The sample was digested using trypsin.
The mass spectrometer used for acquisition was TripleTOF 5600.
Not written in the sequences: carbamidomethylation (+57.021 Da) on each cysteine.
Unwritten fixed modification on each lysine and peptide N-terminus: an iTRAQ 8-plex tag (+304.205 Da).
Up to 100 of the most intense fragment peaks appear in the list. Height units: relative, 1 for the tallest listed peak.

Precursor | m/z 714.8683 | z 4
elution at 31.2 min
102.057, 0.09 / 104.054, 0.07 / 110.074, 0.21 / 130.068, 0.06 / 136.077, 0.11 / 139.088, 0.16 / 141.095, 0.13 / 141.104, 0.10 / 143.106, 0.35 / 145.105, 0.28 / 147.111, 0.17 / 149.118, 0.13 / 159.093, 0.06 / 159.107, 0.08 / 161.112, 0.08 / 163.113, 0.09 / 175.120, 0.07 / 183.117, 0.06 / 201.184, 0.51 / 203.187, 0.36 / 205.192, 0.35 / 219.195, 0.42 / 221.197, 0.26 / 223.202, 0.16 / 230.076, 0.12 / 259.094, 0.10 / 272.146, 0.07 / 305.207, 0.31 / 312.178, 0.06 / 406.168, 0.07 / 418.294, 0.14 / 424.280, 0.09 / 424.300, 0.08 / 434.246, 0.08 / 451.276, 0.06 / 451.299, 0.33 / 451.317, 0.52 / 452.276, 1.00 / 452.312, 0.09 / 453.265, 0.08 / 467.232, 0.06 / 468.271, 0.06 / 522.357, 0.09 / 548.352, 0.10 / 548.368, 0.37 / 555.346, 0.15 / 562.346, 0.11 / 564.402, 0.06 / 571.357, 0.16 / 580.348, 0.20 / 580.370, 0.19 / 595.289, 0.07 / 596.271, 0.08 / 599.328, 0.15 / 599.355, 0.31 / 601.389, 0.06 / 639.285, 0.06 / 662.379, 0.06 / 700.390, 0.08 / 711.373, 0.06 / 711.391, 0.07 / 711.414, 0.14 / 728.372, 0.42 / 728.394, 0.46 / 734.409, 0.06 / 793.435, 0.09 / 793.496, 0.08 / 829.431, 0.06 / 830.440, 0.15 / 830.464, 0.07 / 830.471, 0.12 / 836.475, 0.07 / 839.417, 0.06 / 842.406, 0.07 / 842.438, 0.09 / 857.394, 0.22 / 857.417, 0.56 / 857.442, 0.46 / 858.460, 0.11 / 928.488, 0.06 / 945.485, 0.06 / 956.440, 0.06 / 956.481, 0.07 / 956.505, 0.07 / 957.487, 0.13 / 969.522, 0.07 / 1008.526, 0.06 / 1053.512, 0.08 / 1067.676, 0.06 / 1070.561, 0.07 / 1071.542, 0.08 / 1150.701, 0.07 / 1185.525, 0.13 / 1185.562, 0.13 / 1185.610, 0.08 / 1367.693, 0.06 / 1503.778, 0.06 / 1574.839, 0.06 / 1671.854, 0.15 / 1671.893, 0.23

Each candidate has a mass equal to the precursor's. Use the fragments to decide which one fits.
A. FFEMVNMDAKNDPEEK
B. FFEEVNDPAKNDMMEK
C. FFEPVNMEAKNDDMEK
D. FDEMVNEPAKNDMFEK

Answer: B
Match counts for b and y ions: 6 for A, 14 for B, 6 for C and 4 for D.

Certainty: confident
Fragment annotation: y1 = 451.317 | y2 = 580.370 | y3 = 711.391 | y4 = 842.438 | y5 = 957.487 | y8 = 1574.839 | y9 = 1671.893 | b1 = 452.276 | b2 = 599.355 | b3 = 728.394 | b4 = 857.442 | b5 = 956.505 | b6 = 1070.561 | b7 = 1185.562 | y2-18 = 562.346 | b4-18 = 839.417 | b6-17 = 1053.512 | a1 = 424.280 | a2 = 571.357 | a3 = 700.390 | internal KND = 662.379 | internal PAKND = 830.464 | immonium M = 104.054